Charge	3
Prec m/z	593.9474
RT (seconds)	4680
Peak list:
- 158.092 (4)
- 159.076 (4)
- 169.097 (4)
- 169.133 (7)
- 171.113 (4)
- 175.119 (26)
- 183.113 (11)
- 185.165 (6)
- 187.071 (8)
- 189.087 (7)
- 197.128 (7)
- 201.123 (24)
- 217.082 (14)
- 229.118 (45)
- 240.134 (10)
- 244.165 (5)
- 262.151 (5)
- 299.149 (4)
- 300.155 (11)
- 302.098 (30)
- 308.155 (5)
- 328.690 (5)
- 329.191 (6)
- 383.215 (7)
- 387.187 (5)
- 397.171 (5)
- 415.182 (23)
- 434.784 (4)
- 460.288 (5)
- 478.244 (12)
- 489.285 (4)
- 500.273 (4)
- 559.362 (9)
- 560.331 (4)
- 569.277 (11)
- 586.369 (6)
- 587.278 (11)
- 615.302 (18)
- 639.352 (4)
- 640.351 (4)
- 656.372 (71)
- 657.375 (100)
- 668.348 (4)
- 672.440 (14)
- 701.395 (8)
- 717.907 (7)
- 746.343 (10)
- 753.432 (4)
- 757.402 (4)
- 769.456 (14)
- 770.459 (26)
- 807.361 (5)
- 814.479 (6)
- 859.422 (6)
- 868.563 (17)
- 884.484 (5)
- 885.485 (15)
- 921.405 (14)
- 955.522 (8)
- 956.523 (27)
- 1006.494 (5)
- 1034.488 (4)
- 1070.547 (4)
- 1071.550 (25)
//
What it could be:
* SRDIDYGNLMHTAMR, 99%
Mods: none; Formula: C73H118N24O24S2; Share of listed intensity explained: 16%; Cleavages seen: 7 of 14; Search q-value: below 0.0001; Protein's organism: Ruegeria pomeroyi; Measured neutral mass: 1778.820 Da; Order not fixed by the main ion series: S1-D5, Y6-G7, T12-M14
Peak identities:
158.092: y(1)-NH3
175.119: y(1)
299.149: y(5)-H2O++
308.155: y(5)++
478.244: y(4)
587.278: b(5)
615.302: y(5)
746.343: y(6)
807.361: b(7)
859.422: y(7)
921.405: b(8)
1006.494: a(9)
1034.488: b(9)
Another precursor seems to contribute: IDQRFPLDQVADAHR (3+), giving b(2) 229.118, y(3) 383.215, y(5) 569.277, y(6) 668.348, b(6) 757.402

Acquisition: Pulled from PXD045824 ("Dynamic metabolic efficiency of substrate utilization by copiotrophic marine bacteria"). Species listed for the study: Alteromonas macleodii and Ruegeria pomeroyi DSS-3. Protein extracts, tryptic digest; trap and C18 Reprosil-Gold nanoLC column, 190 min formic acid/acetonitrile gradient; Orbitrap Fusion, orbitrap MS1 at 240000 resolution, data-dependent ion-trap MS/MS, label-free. Experimental condition: strain: DSS-3; material: cells; medium: glucose + acetate. The digesting enzyme was trypsin. Acquisition was done on Orbitrap Fusion.